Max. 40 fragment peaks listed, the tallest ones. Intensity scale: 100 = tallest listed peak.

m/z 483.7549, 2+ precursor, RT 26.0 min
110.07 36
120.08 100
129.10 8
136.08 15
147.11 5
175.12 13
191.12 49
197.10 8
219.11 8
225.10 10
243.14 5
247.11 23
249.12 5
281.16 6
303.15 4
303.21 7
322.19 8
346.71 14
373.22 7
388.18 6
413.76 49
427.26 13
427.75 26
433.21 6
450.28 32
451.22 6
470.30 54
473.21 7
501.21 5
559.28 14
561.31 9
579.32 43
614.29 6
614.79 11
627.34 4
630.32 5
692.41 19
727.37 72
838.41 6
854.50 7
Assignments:
* 147.11 = y1 +K
* 303.21 = y2 +R
* 450.28 = y3 +F
* 579.32 = y4 +E
* 692.41 = y5 +L
* 346.71 = y5²⁺
* 388.18 = b3 +(pyro)-EYL
* 129.10 = y1-H2O
* 561.31 = y4-H2O
* 281.16 = y4-H2O²⁺
* 247.11 = a2
* 120.08 = immonium F
* 136.08 = immonium Y
Peptide: (pyro)-EYLEFRK, 0.65
Precursor neutral mass: 965.495 Da

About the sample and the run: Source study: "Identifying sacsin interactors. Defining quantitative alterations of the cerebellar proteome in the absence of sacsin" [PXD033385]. The study's record names Homo sapiens and Mus musculus. The study asks what sacsin, the protein lost in the neurodegenerative ataxia ARSACS, does in neurons. Endogenous sacsin was immunoprecipitated from SH-SY5Y cells differentiated into neurons, with SACS knockout cells as the negative control, to find its interactors. Label-free proteomics compared cerebella of 5-month-old Sacs knockout and wild-type mice (3 each, each injected twice). Experimental condition: strain: C57BL/6; material: cerebellum; genotype: wild type; extract: whole tissue lysate (8 M urea); method: Orbitrap Exploris 480. Peptides were generated by digestion with trypsin. For these spectra the fragmentation method was HCD.